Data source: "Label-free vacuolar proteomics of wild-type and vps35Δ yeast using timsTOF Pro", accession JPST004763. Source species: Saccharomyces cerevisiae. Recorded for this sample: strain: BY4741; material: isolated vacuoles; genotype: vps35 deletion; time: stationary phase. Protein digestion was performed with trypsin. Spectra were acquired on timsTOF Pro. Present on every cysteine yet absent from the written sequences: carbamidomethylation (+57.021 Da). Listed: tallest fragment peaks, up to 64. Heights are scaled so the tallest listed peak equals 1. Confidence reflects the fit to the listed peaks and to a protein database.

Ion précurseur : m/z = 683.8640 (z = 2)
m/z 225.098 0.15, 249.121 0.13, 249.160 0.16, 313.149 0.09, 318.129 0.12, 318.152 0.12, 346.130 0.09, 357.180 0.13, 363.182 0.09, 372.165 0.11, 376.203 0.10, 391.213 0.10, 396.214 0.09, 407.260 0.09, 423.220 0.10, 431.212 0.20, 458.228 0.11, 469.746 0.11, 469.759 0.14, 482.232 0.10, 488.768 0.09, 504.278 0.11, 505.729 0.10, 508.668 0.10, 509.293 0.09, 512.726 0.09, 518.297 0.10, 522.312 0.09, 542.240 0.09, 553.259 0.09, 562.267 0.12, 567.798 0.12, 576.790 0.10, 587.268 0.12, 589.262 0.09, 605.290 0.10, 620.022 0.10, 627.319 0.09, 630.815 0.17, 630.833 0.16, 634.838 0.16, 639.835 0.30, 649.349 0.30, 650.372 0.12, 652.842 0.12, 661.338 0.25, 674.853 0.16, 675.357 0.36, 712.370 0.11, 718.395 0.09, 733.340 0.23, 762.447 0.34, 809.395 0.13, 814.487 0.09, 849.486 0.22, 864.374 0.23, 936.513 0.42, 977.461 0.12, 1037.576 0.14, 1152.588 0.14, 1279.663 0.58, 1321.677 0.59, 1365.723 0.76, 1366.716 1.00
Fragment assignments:
ion	m/z
precursor	1366.72
y8	936.51
precursor-NH3(2+)	675.36
y6	762.45
y7	849.49
b4	431.21
precursor-H2O(2+)	674.85
y10	1152.59
y9	1037.58
b6-H2O	587.27
int(TDT)	318.13
y10-H2O(2+)	567.80
y4-NH3	504.28
y10(2+)	576.79
b6	605.29
y11(2+)	627.32
y3	407.26
Best hit: ITDTSSLQNFIK, probability 0.99
Modifications: none
Theoretical neutral mass: 1365.7140 Da
Intensity explained: 34%
Cleavages seen: 7 of 11
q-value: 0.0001
Source protein: ADP-ribosylation factor GTPase-activating protein effector protein 2 (AGE2, P40529)
Protein positions: 103-114